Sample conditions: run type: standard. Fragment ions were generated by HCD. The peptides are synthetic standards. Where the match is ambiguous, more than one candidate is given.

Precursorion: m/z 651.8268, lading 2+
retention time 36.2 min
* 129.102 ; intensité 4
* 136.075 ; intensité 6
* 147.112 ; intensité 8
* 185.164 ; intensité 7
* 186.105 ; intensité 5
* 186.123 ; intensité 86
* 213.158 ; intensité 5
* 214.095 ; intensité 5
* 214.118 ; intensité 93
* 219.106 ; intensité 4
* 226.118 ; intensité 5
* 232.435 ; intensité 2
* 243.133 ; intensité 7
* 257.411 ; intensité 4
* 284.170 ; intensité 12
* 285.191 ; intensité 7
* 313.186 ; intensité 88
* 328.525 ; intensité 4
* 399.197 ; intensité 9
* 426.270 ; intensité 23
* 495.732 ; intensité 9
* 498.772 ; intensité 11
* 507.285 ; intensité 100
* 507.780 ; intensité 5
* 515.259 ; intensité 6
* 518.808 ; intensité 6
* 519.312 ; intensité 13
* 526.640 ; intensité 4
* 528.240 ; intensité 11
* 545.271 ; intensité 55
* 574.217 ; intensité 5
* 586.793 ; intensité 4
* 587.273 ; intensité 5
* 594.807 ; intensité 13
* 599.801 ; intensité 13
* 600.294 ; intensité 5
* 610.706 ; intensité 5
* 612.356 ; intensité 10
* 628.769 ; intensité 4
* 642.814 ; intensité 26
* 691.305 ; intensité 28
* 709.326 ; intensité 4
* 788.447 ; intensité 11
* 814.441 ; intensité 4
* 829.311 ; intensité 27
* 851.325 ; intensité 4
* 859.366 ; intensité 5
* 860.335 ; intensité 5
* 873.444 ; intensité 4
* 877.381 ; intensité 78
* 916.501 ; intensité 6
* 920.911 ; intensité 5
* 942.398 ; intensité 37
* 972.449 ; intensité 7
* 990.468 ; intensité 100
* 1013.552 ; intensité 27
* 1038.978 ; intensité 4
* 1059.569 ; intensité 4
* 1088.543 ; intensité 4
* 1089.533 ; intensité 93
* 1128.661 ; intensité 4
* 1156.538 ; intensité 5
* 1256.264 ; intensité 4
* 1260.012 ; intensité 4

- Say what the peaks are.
  147.112 y1, 284.170 y2, 399.197 y3, 528.240 y4, 691.305 y5, 877.381 y6, 990.468 y7, 495.732 y7++, 1089.533 y8, 545.271 y8++, 594.807 y9++, 214.118 b2, 313.186 b3, 426.270 b4, 612.356 b5, 1156.538 b9, 129.102 y1-H2O, 859.366 y6-H2O, 972.449 y7-H2O, 186.123 a2, 285.191 a3, 642.814 p-H2O++, 185.164 int. VI-CO, 213.158 int. VI, 136.075 Imm-Y

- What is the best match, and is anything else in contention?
  NVVIWYEDHK (0.99)

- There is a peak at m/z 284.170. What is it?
  mz=284.170; ion=y2; description=the last 2 residues (HK), charge 1+

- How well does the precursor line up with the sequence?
  The deviation from the calculated m/z of 651.8275 is -1.1 ppm.